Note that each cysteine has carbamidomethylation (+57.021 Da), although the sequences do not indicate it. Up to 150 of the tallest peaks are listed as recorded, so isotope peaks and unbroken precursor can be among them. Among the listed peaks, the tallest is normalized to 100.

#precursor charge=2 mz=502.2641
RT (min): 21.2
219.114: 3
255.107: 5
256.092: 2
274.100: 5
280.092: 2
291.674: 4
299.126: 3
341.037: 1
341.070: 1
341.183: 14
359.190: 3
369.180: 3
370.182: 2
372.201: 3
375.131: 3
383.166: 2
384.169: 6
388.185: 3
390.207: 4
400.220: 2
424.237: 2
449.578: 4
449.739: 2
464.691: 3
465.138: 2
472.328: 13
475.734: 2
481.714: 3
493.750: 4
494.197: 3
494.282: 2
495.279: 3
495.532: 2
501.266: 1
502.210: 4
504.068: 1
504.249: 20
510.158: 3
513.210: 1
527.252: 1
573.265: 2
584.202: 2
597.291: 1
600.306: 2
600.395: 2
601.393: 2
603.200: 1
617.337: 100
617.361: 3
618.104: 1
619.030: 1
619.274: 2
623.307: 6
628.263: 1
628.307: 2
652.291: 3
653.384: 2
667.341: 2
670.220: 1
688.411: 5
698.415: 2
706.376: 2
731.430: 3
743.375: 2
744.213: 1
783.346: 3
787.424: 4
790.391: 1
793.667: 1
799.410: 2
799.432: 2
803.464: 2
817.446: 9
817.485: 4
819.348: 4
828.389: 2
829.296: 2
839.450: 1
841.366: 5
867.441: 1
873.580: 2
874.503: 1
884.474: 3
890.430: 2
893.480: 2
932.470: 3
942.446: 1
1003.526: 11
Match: ADSIINASGR
ID confidence: firm, 99%
Elemental formula: C40H70N14O16 | Precursor error: +4.2 ppm | Intensity explained: 43% | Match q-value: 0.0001 | Protein match: Imidazolonepropionase (hutI, A5FB49) | Position in protein: 59-68 | Protein's organism: Flavobacterium johnsoniae | Order taken from the database: A7-R10
Annotation: 256.092 -> b3-H2O, 274.100 -> b3, 390.207 -> y4, 400.220 -> y8-H2O++, 493.750 -> parent-NH3++, 504.249 -> y5, 600.306 -> y6-NH3, 617.337 -> y6, 667.341 -> b7-H2O, 799.432 -> y8-H2O, 817.446 -> y8, 932.470 -> y9

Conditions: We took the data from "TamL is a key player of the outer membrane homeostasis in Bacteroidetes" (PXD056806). The sample originates from Flavobacterium johnsoniae. Proteolysis: trypsin. The measurements were made on timsTOF Pro.